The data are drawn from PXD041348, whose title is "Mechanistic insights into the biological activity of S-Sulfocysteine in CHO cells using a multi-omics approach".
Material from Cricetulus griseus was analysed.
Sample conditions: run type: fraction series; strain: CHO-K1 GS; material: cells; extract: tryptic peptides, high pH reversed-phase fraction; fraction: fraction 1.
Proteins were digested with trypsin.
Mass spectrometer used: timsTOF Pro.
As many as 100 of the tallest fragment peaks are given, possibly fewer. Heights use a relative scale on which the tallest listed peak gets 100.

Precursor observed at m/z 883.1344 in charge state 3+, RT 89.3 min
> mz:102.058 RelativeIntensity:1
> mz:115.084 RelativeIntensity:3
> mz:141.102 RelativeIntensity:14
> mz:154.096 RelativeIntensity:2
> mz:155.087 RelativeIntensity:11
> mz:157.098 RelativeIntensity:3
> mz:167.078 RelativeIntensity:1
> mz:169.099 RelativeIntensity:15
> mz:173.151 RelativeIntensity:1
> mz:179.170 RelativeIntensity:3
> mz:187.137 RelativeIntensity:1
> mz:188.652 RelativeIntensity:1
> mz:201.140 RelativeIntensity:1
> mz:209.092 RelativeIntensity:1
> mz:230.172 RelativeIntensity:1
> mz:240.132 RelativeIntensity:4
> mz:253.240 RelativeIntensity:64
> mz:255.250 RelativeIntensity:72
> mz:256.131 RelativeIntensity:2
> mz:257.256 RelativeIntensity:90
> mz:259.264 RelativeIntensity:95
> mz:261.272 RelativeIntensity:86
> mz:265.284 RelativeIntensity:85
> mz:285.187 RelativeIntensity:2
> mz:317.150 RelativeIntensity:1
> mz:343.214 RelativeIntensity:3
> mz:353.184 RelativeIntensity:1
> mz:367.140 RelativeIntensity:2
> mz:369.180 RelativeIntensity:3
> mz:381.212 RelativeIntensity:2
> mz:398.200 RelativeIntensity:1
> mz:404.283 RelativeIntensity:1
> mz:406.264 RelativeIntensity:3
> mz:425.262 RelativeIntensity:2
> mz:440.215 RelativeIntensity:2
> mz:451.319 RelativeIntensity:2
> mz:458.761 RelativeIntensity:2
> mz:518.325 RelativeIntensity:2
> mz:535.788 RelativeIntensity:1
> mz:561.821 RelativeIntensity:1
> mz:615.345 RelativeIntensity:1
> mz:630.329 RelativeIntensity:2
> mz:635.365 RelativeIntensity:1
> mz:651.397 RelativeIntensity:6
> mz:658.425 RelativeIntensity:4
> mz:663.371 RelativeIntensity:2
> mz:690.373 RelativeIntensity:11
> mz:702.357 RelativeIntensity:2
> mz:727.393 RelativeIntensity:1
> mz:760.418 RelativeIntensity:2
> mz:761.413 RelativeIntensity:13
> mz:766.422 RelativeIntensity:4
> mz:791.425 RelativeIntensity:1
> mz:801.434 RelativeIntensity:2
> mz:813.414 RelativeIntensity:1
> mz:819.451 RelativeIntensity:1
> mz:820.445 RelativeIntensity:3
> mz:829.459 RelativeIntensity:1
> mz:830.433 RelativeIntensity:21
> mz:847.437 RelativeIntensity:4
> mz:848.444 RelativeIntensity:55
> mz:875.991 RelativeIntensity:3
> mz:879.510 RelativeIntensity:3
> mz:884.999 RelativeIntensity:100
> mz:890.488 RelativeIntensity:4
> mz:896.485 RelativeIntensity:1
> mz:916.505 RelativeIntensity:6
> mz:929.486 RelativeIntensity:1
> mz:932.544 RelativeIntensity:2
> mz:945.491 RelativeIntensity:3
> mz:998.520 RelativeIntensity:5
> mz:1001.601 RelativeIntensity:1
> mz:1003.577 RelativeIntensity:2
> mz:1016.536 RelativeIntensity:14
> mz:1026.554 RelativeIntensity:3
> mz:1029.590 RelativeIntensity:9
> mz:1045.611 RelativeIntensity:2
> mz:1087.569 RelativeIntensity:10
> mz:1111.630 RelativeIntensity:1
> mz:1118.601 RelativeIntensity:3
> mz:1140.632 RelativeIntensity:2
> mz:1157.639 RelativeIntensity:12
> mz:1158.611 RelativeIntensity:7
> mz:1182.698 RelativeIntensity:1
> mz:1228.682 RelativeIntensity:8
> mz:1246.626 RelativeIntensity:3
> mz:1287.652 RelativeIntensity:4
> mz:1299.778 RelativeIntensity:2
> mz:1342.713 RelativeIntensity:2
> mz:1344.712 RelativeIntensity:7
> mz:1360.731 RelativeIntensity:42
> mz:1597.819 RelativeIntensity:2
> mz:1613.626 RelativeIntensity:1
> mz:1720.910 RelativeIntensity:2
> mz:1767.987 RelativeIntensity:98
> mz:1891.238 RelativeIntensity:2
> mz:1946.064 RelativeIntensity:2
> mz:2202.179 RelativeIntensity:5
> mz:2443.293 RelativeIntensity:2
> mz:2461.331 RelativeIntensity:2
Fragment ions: b1 at 404.283 | b2 at 518.325 | b4 at 690.373 | b5 at 761.413 | a6 at 820.445 | b6-18 at 830.433 | b6 at 848.444 | b7 at 945.491 | b8-18 at 998.520 | b8 at 1016.536 | b9 at 1087.569 | y7-17 at 1118.601 | b10 at 1158.611 | b11 at 1287.652 | y10-18 at 1342.713 | y10 at 1360.731
Match: (tmtpro)-VNGDASPAAAEPGAK(tmtpro)EELQAN
Reliability: secure
Next best: none
Modifications: a TMTpro tag on the N-terminus and a TMTpro tag on K15
Molecular formula: C100[13C]14H185N27[15N]4O40
Theoretical neutral mass: 2646.3746 Da
Precursor error: +2.5 ppm
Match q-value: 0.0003
Organism: Cricetulus griseus
Observed mass: 2646.381 Da
Cleavage: one end was not made by the enzyme
Order taken from the database: G3-D4, P12-N21